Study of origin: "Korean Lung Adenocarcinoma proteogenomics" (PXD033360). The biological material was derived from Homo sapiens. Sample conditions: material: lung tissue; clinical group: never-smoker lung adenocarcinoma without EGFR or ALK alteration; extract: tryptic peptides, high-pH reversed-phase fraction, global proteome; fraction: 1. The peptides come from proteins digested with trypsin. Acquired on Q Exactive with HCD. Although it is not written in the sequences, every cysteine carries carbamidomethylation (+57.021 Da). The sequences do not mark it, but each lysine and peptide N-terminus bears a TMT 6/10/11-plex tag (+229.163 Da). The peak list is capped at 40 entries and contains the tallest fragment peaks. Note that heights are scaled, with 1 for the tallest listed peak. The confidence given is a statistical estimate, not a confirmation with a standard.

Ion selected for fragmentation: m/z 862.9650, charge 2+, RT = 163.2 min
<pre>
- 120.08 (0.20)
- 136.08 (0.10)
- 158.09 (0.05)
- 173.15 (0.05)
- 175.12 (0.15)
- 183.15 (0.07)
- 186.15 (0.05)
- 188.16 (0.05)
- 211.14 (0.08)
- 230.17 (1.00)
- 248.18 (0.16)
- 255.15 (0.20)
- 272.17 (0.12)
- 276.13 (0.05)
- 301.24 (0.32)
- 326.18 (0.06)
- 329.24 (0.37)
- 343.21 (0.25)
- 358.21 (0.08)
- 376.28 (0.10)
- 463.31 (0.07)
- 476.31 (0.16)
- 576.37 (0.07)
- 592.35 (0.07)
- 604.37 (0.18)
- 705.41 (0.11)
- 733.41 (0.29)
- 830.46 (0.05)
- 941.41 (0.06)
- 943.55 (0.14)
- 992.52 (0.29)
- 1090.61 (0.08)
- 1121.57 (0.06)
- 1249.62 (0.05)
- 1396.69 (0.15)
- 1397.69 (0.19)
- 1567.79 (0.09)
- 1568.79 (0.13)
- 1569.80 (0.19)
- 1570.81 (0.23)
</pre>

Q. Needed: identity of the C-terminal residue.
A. Arginine (R)

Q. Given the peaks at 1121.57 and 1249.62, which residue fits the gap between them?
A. Observed 128.05, residue mass 128.06, matched to glutamine (Q).

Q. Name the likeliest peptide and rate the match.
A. {"VFQEPLFYEAPR": 0.99}

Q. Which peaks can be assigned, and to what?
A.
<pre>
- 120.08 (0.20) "imm. F"
- 136.08 (0.10) "imm. Y"
- 158.09 (0.05) "y1-NH3"
- 173.15 (0.05) "?"
- 175.12 (0.15) "y1"
- 183.15 (0.07) "int(PL-CO)"
- 186.15 (0.05) "?"
- 188.16 (0.05) "?"
- 211.14 (0.08) "int(PL)"
- 230.17 (1.00) "whole tag"
- 248.18 (0.16) "?"
- 255.15 (0.20) "y2-NH3"
- 272.17 (0.12) "y2"
- 276.13 (0.05) "int(FQ)"
- 301.24 (0.32) "a1"
- 326.18 (0.06) "y3-NH3"
- 329.24 (0.37) "b1"
- 343.21 (0.25) "y3"
- 358.21 (0.08) "int(PLF)"
- 376.28 (0.10) "?"
- 463.31 (0.07) "?"
- 476.31 (0.16) "b2"
- 576.37 (0.07) "a3"
- 592.35 (0.07) "?"
- 604.37 (0.18) "b3"
- 705.41 (0.11) "a4"
- 733.41 (0.29) "b4"
- 830.46 (0.05) "b5"
- 941.41 (0.06) "?"
- 943.55 (0.14) "b6"
- 992.52 (0.29) "y8"
- 1090.61 (0.08) "b7"
- 1121.57 (0.06) "y9"
- 1249.62 (0.05) "y10"
- 1396.69 (0.15) "y11"
- 1397.69 (0.19) "y11 isotope"
- 1567.79 (0.09) "?"
- 1568.79 (0.13) "?"
- 1569.80 (0.19) "?"
- 1570.81 (0.23) "?"
</pre>

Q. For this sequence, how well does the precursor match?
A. Error +1.0 ppm vs. calculated m/z 862.9641.